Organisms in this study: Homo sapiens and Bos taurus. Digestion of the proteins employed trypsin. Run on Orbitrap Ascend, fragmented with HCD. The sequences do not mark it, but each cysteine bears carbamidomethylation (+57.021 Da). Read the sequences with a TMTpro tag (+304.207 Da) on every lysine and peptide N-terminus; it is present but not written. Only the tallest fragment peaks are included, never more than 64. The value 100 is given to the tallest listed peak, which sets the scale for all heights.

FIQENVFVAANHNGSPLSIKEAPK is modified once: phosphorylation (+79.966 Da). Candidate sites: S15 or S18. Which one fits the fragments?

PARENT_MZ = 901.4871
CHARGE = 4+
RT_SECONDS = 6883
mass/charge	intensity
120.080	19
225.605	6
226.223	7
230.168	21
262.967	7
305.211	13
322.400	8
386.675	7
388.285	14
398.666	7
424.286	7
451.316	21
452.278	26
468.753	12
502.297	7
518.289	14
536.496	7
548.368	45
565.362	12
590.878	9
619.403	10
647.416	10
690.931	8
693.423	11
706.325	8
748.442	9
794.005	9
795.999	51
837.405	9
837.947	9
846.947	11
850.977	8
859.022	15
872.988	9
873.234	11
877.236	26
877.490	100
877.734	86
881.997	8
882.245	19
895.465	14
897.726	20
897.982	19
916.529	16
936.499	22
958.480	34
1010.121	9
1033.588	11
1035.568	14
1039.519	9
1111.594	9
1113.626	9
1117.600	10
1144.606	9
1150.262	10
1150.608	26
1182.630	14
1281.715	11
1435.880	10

y7++ at 690.931 and y9++ at 795.999 will fit S15 but will not fit S18. The site is S15, that is, FIQENVFVAANHNGS[Phospho]PLSIKEAPK.

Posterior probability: 0.99
Explained peaks: 120.08: F immonium, 305.21: whole tag, 424.29: a1+, 451.32: y1+, 452.28: b1+, 548.37: y2+, 565.36: b2+, 590.88: y5++, 619.40: y3+, 647.42: y6++, 690.93: y7++, 693.42: b3+, 748.44: y4+, 796.00: y9++, 837.95: b12++, 859.02: y11-H3PO4++, 936.50: b5+, 1035.57: b6+, 1182.63: b7+, 1281.72: b8+